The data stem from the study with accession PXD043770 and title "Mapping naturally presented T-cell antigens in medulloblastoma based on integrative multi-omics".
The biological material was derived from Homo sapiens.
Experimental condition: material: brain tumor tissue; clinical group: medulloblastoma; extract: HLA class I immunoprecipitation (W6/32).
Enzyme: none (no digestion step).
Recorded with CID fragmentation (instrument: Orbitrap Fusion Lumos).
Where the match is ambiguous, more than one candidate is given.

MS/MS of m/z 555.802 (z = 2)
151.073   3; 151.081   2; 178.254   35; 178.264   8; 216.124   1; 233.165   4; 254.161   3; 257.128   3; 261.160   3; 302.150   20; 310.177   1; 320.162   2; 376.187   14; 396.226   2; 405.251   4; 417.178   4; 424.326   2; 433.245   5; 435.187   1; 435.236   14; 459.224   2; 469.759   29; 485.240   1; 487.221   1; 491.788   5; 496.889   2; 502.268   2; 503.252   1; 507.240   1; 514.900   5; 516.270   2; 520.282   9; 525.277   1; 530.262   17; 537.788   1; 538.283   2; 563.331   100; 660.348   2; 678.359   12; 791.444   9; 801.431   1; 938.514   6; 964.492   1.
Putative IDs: {"ATFLDPRYK": 0.99}
Mods: none
Chemical formula: C52H79N13O14
Calculated monoisotopic mass: 1109.5869 Da
Intensity explained: 71%
Bond coverage: 7 of 8
Source protein: E3 SUMO-protein ligase ZBED1 (ZBED1, O96006)
Protein's organism: Homo sapiens
Neutral mass: 1109.589 Da
Explained peaks: [(563.331, "y4+"), (469.759, "y7++"), (302.150, "b3-H2O+"), (530.262, "b5-H2O+"), (376.187, "int. FLD"), (678.359, "y5+"), (520.282, "y8++"), (791.444, "y6+"), (938.514, "y7+"), (433.245, "b4+"), (405.251, "a4+"), (233.165, "int. FL-CO"), (254.161, "int. PR"), (261.160, "int. FL"), (320.162, "b3+"), (660.348, "y5-H2O+"), (396.226, "y6++"), (964.492, "b8+"), (801.431, "b7+"), (310.177, "y2+")]